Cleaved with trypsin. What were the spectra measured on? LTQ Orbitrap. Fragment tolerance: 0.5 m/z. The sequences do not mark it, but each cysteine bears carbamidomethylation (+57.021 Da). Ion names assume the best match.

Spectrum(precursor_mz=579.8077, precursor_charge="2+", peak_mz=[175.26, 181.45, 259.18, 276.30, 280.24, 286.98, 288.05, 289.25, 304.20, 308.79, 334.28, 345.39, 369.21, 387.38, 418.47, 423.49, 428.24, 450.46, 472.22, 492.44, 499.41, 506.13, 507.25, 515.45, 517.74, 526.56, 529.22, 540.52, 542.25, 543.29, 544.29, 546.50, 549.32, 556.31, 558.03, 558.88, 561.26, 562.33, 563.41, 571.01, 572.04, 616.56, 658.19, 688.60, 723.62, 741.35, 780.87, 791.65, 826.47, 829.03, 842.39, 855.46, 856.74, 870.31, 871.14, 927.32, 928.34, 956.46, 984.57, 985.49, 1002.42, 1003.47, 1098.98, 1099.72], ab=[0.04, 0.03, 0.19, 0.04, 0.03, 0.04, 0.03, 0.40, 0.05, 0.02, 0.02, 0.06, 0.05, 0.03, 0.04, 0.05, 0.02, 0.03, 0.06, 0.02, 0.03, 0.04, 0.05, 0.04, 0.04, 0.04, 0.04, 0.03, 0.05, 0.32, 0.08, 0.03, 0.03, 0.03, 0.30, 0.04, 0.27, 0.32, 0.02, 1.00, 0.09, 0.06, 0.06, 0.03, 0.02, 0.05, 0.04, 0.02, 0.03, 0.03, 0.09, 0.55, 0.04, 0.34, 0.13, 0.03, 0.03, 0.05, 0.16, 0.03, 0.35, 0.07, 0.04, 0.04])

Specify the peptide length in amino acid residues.
11 amino acid residues.

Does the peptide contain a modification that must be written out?
No, there is none to report.

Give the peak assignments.
175.26 = y1, 289.25 = y3, 855.46 = y9, 1002.42 = y10, 304.20 = b2, 472.22 = b4, 543.29 = b5, 870.31 = b8, 927.32 = b9, 984.57 = b10, 276.30 = a2, 842.39 = a8, 571.01 = prec-H2O^2+, 544.29 = b5 13C, 871.14 = b8 13C, 1003.47 = y10 13C

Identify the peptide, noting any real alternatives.
* RFPAAPTEGGR [99%]

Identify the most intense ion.
The ion prec-H2O^2+ accounts for m/z 571.01: the whole peptide after loss of water.

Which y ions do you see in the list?
y1, y3, y9 and y10.

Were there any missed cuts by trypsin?
Missed cleavages: 1; C-terminal to R1.

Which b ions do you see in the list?
b2, b4, b5, b8, b9 and b10.